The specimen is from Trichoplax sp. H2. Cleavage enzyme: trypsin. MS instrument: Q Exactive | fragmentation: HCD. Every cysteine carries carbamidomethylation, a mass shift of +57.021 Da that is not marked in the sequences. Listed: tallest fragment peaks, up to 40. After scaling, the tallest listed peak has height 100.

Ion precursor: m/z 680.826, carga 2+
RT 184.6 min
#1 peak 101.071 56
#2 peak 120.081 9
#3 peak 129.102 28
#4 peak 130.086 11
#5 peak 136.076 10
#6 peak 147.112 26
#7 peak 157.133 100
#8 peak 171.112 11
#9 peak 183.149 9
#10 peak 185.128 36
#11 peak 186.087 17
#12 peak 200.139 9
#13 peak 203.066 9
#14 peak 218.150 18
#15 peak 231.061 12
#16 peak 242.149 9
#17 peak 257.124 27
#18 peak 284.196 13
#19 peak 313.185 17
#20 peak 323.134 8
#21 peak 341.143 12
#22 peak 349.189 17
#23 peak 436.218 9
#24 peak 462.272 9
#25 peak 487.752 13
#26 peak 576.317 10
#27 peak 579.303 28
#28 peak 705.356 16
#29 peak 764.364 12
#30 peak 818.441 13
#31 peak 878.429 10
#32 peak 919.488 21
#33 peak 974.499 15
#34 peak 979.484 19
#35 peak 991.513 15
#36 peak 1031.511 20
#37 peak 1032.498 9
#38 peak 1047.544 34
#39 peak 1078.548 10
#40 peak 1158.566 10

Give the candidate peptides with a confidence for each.
DDVGPLYYQYK (confident, 99%)

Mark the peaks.
y(1)+ (147.11), y(5)+ (764.36), y(7)+ (974.50), y(7)++ (487.75), y(8)+ (1031.51), b(2)+ (231.06), y(1)-H2O+ (129.10), y(1)-NH3+ (130.09), a(2)+ (203.07), imm Q (101.07), imm Y (136.08)
Probably mixed in: AIQGATLENIMAK [z=2] - b(2)+ (185.13), y(2)+ (218.15), b(3)+ (313.19), y(3)+ (349.19), y(4)+ (462.27), y(5)+ (576.32), y(6)+ (705.36), y(7)+ (818.44), y(8)+ (919.49), y(10)+ (1047.54)